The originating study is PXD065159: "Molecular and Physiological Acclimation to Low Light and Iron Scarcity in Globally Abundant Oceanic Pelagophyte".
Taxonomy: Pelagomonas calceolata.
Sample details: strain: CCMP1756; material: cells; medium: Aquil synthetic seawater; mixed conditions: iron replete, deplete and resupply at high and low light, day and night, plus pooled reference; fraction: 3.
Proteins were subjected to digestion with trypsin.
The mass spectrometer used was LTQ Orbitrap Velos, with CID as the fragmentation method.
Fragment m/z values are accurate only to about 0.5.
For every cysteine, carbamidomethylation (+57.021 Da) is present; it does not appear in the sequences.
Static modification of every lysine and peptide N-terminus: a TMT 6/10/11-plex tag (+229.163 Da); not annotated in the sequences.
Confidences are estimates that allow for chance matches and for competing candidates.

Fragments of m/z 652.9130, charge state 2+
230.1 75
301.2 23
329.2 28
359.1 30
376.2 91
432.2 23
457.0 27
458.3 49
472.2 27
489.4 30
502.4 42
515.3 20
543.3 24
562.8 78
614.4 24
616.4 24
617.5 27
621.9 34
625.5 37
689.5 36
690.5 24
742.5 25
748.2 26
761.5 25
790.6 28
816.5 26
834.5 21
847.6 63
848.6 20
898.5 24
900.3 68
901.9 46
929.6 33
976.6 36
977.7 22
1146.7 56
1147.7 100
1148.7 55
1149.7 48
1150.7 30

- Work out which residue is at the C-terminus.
  Lysine, written K.

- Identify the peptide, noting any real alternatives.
  VEGTSLLK - 0.99

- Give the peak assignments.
  301.2 is a1, 329.2 is b1, 376.2 is y1, 458.3 is b2, 489.4 is y2, 515.3 is b3, 616.4 is b4, 689.5 is y4, 790.6 is y5, 816.5 is b6, 847.6 is y6, 848.6 is y6 isotope, 929.6 is b7, 976.6 is y7, 977.7 is y7 isotope

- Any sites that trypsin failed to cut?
  There are none.

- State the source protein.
  Uncharacterized protein (PECAL_5P05290, A0A8J2SVY1), residues 526 to 533.

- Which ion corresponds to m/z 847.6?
  The m/z 847.6 peak is y6, meaning the last 6 residues (GTSLLK), charge 1+.

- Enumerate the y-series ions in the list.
  y1, y2, y4, y5, y6 and y7.